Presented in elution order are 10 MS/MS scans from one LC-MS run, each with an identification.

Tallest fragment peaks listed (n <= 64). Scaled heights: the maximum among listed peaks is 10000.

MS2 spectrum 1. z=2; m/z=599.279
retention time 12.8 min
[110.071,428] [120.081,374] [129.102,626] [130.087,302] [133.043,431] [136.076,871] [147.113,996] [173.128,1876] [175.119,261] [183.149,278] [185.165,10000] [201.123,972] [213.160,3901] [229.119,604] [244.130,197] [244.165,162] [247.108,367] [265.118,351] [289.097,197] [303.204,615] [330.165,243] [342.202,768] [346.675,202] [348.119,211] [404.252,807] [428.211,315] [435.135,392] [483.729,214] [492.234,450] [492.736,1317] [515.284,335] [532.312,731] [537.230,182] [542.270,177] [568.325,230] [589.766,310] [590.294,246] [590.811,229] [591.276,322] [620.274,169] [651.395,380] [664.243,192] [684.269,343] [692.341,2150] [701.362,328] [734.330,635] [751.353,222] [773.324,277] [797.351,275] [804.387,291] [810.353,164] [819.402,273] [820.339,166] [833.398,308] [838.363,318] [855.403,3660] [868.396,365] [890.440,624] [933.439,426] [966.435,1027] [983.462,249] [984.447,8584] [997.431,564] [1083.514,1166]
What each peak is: 147.113 y1 +K, 537.230 y4 +EM(ox)N, 684.269 y5 +M(ox), 797.351 y6 +L, 868.396 y7 +A, 997.431 y8 +E, 201.123 b2 +SI, 330.165 b3 +E, 129.102 y1-18, 130.087 y1-17, 244.130 y2-17, 620.274 y5-64, 804.387 y7-64, 933.439 y8-64, 173.128 a2
Potential peptides:
  SIEALM(ox)EM(ox)NK (confidence 90%)
Matched intensity: 14%
Probably co-isolated: LVEYC(cam)QTGVK, charge 2, m/z 598.80; its peaks: 213.160 b2, 303.204 y3, 342.202 b3, 404.252 y4, 532.312 y5, 692.341 y6, 855.403 y7, 984.447 y8, 1083.514 y9

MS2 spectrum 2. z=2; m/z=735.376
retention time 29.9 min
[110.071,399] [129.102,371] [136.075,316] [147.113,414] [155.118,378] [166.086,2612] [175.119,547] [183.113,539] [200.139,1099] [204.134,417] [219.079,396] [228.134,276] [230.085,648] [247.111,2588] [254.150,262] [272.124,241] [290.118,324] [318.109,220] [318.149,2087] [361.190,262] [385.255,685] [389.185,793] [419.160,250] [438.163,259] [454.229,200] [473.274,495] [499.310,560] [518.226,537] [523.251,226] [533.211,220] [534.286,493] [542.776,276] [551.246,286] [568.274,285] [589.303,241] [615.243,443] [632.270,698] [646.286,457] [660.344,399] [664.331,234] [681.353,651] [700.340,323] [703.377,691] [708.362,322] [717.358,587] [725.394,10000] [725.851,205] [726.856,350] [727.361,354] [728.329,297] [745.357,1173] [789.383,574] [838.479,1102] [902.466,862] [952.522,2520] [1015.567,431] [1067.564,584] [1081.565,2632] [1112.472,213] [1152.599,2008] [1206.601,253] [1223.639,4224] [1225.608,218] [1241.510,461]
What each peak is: 175.119 y1 +R, 385.255 y3 +PL, 725.394 y6 +PEN, 838.479 y7 +I, 952.522 y8 +N, 1081.565 y9 +E, 1152.599 y10 +A, 1223.639 y11 +A, 247.111 b2 +VM(ox), 318.149 b3 +A, 389.185 b4 +A, 518.226 b5 +E, 632.270 b6 +N, 745.357 b7 +I, 708.362 y6-17, 1206.601 y11-17, 183.113 b2-64, 254.150 b3-64, 454.229 b5-64, 568.274 b6-64, 615.243 b6-17, 681.353 b7-64, 728.329 b7-17, 361.190 a4, 717.358 a7, 703.377 parent-64^2, 726.856 parent-17^2, 200.139 int NI-28, 219.079 int M(ox)A, 228.134 int NI, 272.124 int AAE, 290.118 int M(ox)AA, 419.160 int M(ox)AAE, 727.361 parent-17^2 isotope
Potential peptides:
  VM(ox)AAENIPENPLR (confidence 99%)
Matched intensity: 74%

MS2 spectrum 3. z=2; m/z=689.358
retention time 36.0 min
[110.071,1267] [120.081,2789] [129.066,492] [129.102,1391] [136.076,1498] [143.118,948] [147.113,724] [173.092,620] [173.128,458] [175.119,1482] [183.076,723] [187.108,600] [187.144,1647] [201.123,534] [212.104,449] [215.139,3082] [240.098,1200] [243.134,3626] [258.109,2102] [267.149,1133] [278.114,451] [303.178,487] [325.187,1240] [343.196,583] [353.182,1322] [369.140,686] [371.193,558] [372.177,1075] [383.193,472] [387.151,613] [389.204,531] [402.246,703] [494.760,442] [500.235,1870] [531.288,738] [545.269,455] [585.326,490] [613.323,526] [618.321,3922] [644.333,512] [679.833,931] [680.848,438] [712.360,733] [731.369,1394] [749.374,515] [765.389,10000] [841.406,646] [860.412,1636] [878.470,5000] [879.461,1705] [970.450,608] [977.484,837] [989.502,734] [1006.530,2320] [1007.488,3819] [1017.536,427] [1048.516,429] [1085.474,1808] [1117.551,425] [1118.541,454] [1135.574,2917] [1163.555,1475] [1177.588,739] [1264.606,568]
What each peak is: 175.119 y1 +R, 303.178 y2 +Q, 402.246 y3 +V, 531.288 y4 +E, 618.321 y5 +S, 765.389 y6 +F, 878.470 y7 +I, 1006.530 y8 +Q, 1135.574 y9 +E, 1264.606 y10 +E, 243.134 b2 +LE, 372.177 b3 +E, 500.235 b4 +Q, 613.323 b5 +I, 989.502 y8-17, 494.760 y8-18^2, 1118.541 y9-17, 215.139 a2, 585.326 a5, 369.140 int EEQ-18, 387.151 int EEQ, 120.081 immonium F
Potential peptides:
  LEEQIFSEVQR (confidence 99%)
Matched intensity: 52%
Probably co-isolated: EAGIFESVRPSGE, charge 2, m/z 689.34; its peaks: 258.109 b3, 371.193 b4, 545.269 y5, 644.333 y6, 731.369 y7, 860.412 y8, 1177.588 y11

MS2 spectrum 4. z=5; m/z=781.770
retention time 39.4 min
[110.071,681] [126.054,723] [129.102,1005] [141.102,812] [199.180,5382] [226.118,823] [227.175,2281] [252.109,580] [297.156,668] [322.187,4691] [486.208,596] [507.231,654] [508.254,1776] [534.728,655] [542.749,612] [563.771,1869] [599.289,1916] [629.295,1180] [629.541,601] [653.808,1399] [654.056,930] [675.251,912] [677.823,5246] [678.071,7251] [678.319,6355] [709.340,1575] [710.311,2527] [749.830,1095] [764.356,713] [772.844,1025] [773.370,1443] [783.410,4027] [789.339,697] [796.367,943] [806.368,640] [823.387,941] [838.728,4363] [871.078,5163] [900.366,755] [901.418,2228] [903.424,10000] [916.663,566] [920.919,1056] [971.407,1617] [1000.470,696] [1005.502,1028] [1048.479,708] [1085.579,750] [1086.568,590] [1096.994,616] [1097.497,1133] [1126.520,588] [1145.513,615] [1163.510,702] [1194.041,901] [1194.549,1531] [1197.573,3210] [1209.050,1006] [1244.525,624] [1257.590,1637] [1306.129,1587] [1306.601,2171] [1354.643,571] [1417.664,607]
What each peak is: 322.187 y2 +FR, 710.311 y6, 823.387 y7 +L, 1417.664 y13, 709.340 y13^2, 1209.050 y21^2, 806.368 y21^3, 1257.590 y22^2 +P, 838.728 y22^3, 1306.129 y23^2 +P, 871.078 y23^3, 1354.643 y24^2 +P, 903.424 y24^3, 227.175 b2 +II, 901.418 b7, 1126.520 b9 +PQ, 563.771 b9^2, 1197.573 b10 +A, 599.289 b10^2, 199.180 a2, 226.118 int PQ, 252.109 int HN, 297.156 int PQA, 110.071 immonium H
Potential peptides:
  IIEFM(ox)HNPQAPPPPEQSWEDKPSSVSHLGSEDFR (confidence 90%)
Matched intensity: 49%

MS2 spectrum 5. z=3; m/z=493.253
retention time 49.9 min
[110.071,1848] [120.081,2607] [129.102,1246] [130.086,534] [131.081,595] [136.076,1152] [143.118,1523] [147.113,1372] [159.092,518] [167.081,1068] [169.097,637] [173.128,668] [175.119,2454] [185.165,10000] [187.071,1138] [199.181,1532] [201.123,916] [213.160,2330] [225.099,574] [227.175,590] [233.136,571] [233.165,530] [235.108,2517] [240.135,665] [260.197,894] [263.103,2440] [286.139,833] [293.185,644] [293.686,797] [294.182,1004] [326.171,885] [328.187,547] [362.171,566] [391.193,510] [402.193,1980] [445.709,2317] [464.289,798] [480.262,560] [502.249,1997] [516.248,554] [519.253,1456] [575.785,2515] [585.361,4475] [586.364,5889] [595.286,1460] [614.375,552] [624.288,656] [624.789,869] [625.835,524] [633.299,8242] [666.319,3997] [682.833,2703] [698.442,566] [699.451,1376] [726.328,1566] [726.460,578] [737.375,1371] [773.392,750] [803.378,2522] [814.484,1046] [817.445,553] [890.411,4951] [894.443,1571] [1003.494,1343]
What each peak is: 175.119 y1 +R, 391.193 y3 +TD, 519.253 y4 +Q, 666.319 y5 +F, 803.378 y6 +H, 402.193 y6^2, 890.411 y7 +S, 445.709 y7^2, 1003.494 y8 +L, 502.249 y8^2, 575.785 y9^2 +F, 633.299 y10^2 +D, 682.833 y11^2 +V, 213.160 b2 +LV, 328.187 b3 +D, 624.288 y10-18^2, 624.789 y10-17^2, 185.165 a2, 173.128 int LS-28, 201.123 int LS, 225.099 int SH, 235.108 int DF-28, 263.103 int DF, 362.171 int VDF, 110.071 immonium H, 120.081 immonium F
Potential peptides:
  LVDFLSHFQTDR (confidence 99%)
Matched intensity: 60%

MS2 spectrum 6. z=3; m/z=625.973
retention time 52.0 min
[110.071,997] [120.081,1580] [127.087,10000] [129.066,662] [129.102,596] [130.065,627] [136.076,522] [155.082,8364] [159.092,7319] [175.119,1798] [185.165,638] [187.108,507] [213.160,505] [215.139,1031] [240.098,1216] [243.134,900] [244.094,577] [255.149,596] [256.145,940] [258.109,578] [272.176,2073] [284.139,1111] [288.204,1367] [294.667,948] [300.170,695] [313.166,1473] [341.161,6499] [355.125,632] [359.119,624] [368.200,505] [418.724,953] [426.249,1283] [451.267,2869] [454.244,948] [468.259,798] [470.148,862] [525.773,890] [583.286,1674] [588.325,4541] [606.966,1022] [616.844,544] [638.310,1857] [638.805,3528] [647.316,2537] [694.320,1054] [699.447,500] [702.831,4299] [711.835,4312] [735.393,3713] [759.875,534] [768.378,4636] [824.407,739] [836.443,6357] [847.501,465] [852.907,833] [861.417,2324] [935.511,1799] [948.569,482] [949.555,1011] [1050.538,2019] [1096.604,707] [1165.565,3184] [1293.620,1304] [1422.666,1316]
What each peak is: 175.119 y1 +R, 288.204 y2 +L, 451.267 y3 +Y, 588.325 y4 +H, 294.667 y4^2, 735.393 y5 +F, 368.200 y5^2, 836.443 y6 +T, 418.724 y6^2, 935.511 y7 +V, 468.259 y7^2, 1050.538 y8 +D, 525.773 y8^2, 1165.565 y9 +D, 1293.620 y10 +Q, 647.316 y10^2, 1422.666 y11 +E, 711.835 y11^2, 768.378 y12^2 +L, 861.417 y13^2 +W, 606.966 y14^3 +P, 155.082 b2 +GP, 341.161 b3 +W, 454.244 b4 +L, 583.286 b5 +E, 638.310 y10-18^2, 638.805 y10-17^2, 702.831 y11-18^2, 852.907 y13-17^2, 694.320 b6-17, 127.087 a2, 313.166 a3, 426.249 a4, 215.139 int LE-28, 240.098 int EQ-18, 243.134 int LE, 244.094 int QD, 256.145 int PW-28, 258.109 int EQ, 272.176 int WL-28, 284.139 int PW, 300.170 int WL, 359.119 int QDD, 110.071 immonium H, 120.081 immonium F, 136.076 immonium Y, 159.092 immonium W
Potential peptides:
  GPWLEQDDVTFHYLR (confidence 99%)
Matched intensity: 91%

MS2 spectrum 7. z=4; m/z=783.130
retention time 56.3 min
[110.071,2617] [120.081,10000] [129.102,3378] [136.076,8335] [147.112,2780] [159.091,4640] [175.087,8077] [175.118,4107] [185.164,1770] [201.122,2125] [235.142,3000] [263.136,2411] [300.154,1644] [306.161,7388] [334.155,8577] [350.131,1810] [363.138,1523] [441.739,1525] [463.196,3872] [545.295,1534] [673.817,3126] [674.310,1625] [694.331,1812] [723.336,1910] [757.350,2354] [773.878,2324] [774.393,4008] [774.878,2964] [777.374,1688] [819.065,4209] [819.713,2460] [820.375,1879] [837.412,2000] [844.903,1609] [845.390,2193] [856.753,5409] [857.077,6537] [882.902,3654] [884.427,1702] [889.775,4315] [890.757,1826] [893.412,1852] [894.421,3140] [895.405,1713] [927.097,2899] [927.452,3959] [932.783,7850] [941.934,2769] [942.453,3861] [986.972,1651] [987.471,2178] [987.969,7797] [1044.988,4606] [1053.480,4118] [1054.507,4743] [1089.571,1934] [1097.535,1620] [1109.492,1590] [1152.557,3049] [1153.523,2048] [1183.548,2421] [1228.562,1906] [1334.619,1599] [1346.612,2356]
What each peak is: 175.118 y1 +R, 545.295 y4 +QLE, 441.739 y7^2 +SHL, 1054.507 y9 +GD, 1183.548 y10 +E, 1346.612 y11 +Y, 673.817 y11^2, 844.903 y15^2, 986.972 y18^2 +GIN, 819.065 y22^3, 856.753 y23^3 +I, 889.775 y24^3 +V, 932.783 y25^3 +E, 334.155 b2 +FW, 463.196 b3 +E, 893.412 y16-17^2, 306.161 a2, 201.122 int IS, 350.131 int YEG, 110.071 immonium H, 120.081 immonium F, 136.076 immonium Y, 159.091 immonium W, 987.471 y18^2 isotope
Potential peptides:
  FWEVISEEHGINATGIYEGDSHLQLER (confidence 90%)
Matched intensity: 46%

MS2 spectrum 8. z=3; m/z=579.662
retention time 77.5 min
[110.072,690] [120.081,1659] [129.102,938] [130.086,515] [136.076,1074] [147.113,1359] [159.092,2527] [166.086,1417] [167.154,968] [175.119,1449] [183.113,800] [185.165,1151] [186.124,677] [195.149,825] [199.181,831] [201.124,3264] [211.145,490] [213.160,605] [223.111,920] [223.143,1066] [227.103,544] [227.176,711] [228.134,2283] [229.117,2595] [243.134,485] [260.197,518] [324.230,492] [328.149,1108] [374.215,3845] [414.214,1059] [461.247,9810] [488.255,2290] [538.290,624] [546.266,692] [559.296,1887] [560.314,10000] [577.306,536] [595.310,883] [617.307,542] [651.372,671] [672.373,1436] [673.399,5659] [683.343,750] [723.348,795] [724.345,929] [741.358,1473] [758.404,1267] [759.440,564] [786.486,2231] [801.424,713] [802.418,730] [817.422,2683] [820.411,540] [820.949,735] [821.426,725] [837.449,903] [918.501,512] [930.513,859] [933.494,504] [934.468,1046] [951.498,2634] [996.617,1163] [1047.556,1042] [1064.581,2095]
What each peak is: 175.119 y1 +R, 374.215 y4 +GAA, 461.247 y5 +S, 560.314 y6 +V, 673.399 y7 +I, 786.486 y8 +L, 996.617 y10 +PL, 228.134 b2 +LN, 414.214 b3 +W, 741.358 b6 +PET, 951.498 b8 +PL, 1064.581 b9 +L, 723.348 b6-18, 933.494 b8-18, 934.468 b8-17, 1047.556 b9-17, 185.165 int IV-28, 199.181 int LL-28, 211.145 int PL, 213.160 int IV, 227.103 int PE, 227.176 int LL, 324.230 int PLL, 328.149 int PET, 538.290 int PETPL, 651.372 int PETPLL, 159.092 immonium W
Potential peptides:
  LNWPETPLLIVSGAAR (confidence 99%)
Matched intensity: 59%

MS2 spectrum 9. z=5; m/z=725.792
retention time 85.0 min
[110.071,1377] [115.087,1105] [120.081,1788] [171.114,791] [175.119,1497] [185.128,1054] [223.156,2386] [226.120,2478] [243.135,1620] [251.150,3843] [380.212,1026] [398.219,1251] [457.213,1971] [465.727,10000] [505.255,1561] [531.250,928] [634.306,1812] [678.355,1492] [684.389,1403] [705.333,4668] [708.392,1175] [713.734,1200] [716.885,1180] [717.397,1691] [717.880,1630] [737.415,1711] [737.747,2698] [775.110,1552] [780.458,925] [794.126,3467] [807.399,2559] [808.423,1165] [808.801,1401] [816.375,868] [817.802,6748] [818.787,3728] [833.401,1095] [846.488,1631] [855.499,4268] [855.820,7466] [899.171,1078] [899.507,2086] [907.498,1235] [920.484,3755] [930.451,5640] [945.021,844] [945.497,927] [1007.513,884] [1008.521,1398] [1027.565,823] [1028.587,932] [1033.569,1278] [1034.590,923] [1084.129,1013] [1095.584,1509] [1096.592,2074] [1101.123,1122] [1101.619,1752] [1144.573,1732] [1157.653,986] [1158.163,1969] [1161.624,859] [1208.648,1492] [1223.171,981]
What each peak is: 175.119 y1 +R, 505.255 y4 +MQA, 634.306 y5 +E, 705.333 y6 +A, 833.401 y7 +Q, 930.451 y8 +P, 465.727 y8^2, 531.250 y9^2 +M, 251.150 b2 +HI, 398.219 b3 +F, 708.392 b12^2, 945.021 b17^2, 713.734 b19^3 +IH, 737.415 b20^3 +A, 775.110 b21^3 +L, 794.126 b22^3 +G, 817.802 b23^3 +A, 855.499 b24^3 +I, 899.171 b25^3 +M, 816.375 y7-17, 457.213 y8-17^2, 380.212 b3-18, 223.156 a2, 171.114 int AV, 185.128 int LA, 226.120 int PQ, 243.135 int LE, 110.071 immonium H, 120.081 immonium F, 737.747 b20^3 isotope, 899.507 b25^3 isotope
Potential peptides:
  HIFPPNLERPTLAVVGFIHALGAIMPQAEMQAR (confidence 99%)
Matched intensity: 58%

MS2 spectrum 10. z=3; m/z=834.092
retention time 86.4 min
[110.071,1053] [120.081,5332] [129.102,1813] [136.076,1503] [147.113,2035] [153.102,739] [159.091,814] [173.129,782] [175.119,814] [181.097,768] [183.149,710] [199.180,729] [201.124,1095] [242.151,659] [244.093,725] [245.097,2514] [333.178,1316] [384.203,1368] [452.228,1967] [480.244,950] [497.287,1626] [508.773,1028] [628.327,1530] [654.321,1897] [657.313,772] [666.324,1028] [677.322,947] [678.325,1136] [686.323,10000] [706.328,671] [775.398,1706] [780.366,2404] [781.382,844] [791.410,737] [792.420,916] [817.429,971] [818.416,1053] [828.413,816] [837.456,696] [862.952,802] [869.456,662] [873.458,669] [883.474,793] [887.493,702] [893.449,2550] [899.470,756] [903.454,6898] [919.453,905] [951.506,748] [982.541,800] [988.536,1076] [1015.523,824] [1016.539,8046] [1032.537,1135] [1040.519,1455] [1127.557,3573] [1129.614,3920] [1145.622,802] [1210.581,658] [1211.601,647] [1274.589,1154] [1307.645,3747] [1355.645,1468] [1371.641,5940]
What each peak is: 147.113 y1 +K, 333.178 y3 +GE, 480.244 y4 +F, 666.324 y5 +W, 780.366 y6 +N, 893.449 y7 +L, 1040.519 y8 +F, 1127.557 y9 +S, 1274.589 y10 +M(ox), 1371.641 y11 +P, 686.323 y11^2, 384.203 b3 +FVH, 497.287 b4 +I, 628.327 b5 +M, 775.398 b6 +F, 903.454 b7 +Q, 452.228 b7^2, 1016.539 b8 +L, 508.773 b8^2, 1129.614 b9 +L, 129.102 y1-18, 1210.581 y10-64, 1307.645 y11-64, 654.321 y11-64^2, 677.322 y11-18^2, 988.536 a8, 828.413 parent-17^3, 242.151 int QL, 245.097 int PM(ox), 110.071 immonium H, 120.081 immonium F, 159.091 immonium W
Potential peptides:
  FVHIMFQLLPM(ox)SFLNWFGEK (confidence 99%)
Matched intensity: 75%

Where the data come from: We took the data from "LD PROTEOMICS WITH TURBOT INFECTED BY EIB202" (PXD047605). The sample was taken from Scophthalmus maximus. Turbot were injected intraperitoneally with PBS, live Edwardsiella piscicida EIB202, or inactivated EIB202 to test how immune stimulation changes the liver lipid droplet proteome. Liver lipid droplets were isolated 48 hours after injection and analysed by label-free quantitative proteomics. Experimental condition: material: liver lipid droplets; time: 48 hours post-injection; treatment: PBS injection (control). Proteolysis: trypsin. Note that the data were acquired on Q Exactive HF with HCD fragmentation.